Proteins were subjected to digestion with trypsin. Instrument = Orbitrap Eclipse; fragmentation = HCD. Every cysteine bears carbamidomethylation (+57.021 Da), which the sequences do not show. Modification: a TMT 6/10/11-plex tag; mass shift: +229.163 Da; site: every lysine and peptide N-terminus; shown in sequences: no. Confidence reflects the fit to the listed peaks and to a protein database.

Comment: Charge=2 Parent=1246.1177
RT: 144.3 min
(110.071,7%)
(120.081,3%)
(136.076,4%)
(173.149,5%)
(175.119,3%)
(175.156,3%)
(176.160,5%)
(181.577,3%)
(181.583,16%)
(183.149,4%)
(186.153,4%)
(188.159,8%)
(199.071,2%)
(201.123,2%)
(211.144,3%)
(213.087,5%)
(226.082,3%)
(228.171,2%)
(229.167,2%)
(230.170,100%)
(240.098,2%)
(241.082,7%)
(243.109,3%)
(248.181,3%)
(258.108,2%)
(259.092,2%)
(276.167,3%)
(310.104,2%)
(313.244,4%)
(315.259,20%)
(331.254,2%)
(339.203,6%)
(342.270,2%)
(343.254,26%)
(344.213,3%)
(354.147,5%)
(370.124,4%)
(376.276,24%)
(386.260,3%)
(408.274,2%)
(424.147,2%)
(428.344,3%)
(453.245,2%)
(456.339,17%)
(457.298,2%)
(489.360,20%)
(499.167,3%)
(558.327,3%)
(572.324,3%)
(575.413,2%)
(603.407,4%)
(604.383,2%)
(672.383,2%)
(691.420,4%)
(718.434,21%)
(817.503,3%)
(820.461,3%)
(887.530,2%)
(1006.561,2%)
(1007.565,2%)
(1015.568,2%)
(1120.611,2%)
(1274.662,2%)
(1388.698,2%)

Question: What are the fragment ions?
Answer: y1 +K = 376.276, y2 +I = 489.360, y3 +D = 604.383, y4 +S = 691.420, y5 +E = 820.461, y7 +SV = 1006.561, y8 +N = 1120.611, b1 +I = 343.254, b2 +L = 456.339, b3 +F = 603.407, b4 +D = 718.434, b5 +V = 817.503, b7-H3PO4 = 1015.568, a1 = 315.259, a2 = 428.344, a3 = 575.413, F immonium = 120.081, cleaved tag = 230.170, y7 iso1 = 1007.565

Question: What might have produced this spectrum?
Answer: ILFDVS(+79.97)EEENSVESDIK
Confidence: 0.99

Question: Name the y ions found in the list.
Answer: y1, y2, y3, y4, y5, y7 and y8.

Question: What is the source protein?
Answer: ATP-dependent RNA helicase DHR1, putative (PF3D7_1302700, Q8IET8), residues 753 to 769.